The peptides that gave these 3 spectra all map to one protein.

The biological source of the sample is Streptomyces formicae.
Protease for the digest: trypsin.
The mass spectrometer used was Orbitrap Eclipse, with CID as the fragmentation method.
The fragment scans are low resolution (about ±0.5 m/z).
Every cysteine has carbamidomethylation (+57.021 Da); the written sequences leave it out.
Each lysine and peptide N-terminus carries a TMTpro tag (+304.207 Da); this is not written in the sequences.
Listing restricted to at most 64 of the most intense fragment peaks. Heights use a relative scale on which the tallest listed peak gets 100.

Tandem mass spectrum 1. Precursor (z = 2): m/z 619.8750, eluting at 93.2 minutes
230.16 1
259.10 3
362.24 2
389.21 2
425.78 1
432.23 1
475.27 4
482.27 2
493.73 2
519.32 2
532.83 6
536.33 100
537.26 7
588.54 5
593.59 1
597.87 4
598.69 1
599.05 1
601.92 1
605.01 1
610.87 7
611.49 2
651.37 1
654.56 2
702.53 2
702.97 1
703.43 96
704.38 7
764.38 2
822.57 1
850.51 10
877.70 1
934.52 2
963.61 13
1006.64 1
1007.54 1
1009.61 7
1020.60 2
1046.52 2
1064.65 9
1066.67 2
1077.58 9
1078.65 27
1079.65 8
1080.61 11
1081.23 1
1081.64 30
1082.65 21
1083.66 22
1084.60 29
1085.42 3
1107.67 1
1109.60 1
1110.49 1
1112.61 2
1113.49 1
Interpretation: GLLDFITR (confidence 99%)
Ions assigned: 536.33 y4; 764.38 y6; 475.27 b2; 588.54 b3; 703.43 b4; 850.51 b5; 963.61 b6; 1064.65 b7; 259.10 y2-NH3; 1046.52 b7-H2O; 610.87 precursor-H2O++; 537.26 y4 13C; 704.38 b4 13C

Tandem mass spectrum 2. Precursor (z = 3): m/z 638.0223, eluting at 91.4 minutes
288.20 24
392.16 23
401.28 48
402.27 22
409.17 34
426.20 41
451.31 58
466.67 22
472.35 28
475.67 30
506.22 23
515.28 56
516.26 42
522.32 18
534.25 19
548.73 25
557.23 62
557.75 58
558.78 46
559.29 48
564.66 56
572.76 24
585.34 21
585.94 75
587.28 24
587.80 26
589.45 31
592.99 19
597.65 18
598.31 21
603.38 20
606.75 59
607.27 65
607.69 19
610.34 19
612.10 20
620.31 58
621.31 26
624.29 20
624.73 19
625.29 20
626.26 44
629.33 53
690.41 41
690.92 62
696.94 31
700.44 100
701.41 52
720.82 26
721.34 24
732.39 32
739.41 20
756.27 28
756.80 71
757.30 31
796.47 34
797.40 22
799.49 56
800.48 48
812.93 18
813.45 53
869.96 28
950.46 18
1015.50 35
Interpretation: YGVDGPGYVDLALLR (confidence 99%)
Ions assigned: 288.20 y2; 401.28 y3; 472.35 y4; 585.34 y5; 700.44 y6; 799.49 y7; 559.29 y10++; 587.80 y11++; 624.29 b3; 739.41 b4; 796.47 b5; 950.46 b7; 475.67 b7++; 557.23 b8++; 607.27 b9++; 720.82 b11++; 756.80 b12++; 812.93 b13++; 869.96 b14++; 701.41 y6 13C; 797.40 b5 13C

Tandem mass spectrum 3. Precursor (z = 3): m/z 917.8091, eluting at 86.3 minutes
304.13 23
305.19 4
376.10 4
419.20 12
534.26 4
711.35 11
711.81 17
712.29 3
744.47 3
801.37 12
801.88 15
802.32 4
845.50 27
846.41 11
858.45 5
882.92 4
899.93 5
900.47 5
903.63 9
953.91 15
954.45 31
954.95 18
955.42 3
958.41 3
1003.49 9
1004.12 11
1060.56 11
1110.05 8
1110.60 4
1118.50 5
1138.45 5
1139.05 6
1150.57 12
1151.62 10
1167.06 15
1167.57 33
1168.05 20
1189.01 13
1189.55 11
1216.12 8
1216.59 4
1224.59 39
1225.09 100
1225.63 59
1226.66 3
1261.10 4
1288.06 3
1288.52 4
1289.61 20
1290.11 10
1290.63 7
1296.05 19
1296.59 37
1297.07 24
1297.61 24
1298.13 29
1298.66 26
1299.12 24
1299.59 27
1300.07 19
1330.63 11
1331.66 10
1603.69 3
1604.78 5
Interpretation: ATGPVDIVTGDRDLYQLVDDER (confidence 99%)
Ions assigned: 304.13 y2; 419.20 y3; 1150.57 y9; 711.81 y11++; 954.45 y16++; 1138.45 y20++; 1189.01 y21++; 376.10 b1; 845.50 b6; 958.41 b7; 1330.63 b11; 801.88 b13++; 858.45 b14++; 1003.49 b16++; 1060.56 b17++; 1167.57 b19++; 1225.09 b20++; 1289.61 b21++; 1110.05 y19++ or b18++; 846.41 b6 13C; 1151.62 y9 13C; 1331.66 b11 13C

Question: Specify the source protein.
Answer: 5'-3' exonuclease (KY5_1422, A0A291Q3U6).

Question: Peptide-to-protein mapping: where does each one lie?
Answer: GLLDFITR (33-40), ATGPVDIVTGDRDLYQLVDDER (129-150), YGVDGPGYVDLALLR (176-190).

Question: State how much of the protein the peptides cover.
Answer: Out of 301 residues, 45; that is 15%.